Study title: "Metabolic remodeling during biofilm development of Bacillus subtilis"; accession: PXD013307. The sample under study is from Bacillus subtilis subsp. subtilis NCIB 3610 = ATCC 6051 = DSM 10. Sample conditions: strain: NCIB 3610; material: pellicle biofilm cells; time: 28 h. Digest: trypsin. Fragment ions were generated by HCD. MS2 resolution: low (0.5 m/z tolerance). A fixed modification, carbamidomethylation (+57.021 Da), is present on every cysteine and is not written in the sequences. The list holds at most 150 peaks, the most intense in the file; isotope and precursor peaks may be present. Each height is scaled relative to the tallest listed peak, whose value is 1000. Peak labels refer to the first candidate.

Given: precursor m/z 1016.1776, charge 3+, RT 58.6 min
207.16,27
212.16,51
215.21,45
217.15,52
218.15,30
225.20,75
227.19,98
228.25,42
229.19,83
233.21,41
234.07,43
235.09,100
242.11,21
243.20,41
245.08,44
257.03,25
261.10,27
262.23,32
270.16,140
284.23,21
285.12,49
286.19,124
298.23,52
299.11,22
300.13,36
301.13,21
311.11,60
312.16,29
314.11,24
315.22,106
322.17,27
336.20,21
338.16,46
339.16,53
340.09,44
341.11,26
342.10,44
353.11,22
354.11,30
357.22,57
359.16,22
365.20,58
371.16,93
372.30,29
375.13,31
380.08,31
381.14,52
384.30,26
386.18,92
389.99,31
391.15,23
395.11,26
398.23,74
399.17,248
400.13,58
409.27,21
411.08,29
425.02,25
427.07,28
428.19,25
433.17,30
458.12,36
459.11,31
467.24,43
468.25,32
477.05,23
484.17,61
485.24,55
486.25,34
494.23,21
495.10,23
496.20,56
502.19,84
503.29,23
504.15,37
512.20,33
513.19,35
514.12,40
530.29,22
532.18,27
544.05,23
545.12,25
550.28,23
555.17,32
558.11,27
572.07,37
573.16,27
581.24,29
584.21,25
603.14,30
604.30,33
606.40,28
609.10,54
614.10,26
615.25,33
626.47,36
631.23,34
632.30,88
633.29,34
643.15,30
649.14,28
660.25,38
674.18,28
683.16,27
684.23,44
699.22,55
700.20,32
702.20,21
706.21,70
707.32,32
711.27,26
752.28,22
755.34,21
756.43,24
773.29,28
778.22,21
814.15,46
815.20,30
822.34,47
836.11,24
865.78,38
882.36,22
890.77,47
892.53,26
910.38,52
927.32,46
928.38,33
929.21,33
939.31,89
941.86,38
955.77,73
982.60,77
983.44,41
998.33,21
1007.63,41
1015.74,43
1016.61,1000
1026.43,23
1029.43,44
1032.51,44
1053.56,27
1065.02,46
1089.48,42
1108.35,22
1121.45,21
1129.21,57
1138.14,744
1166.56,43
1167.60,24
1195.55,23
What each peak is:
365.20 → y(3) +FAK
502.19 → y(4) +H
706.21 → y(6) +GF
1053.56 → y(9) +AFE
1166.56 → y(10) +L
939.31 → y(16)^2
982.60 → y(17)^2 +S
270.16 → b(3) +LGV
399.17 → b(4) +E
512.20 → b(5) +I
632.30 → y(5)-17
371.16 → a(4)
400.13 → b(4) iso1
503.29 → y(4) iso1
633.29 → y(5)-17 iso1
707.32 → y(6) iso1
1167.60 → y(10) iso1
Candidate: LGVEINFPNVSPHPYTDLAFEGFHFAK, probability 0.99
Chemical formula: C145H204N34O39; Theoretical neutral mass: 3045.5025 Da; Precursor mass error: +2.8 ppm; Intensity explained: 15%; Bond coverage: 10 of 26; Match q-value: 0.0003; From protein: Uncharacterized protein YwbO (ywbO, P39598); Location: 72-98; Species: Bacillus subtilis; Precursor neutral mass: 3045.511 Da; Residues whose order the peaks leave open: L1-V3, N6-V10, P12-D17, A19-E21, G22-F23, F25-K27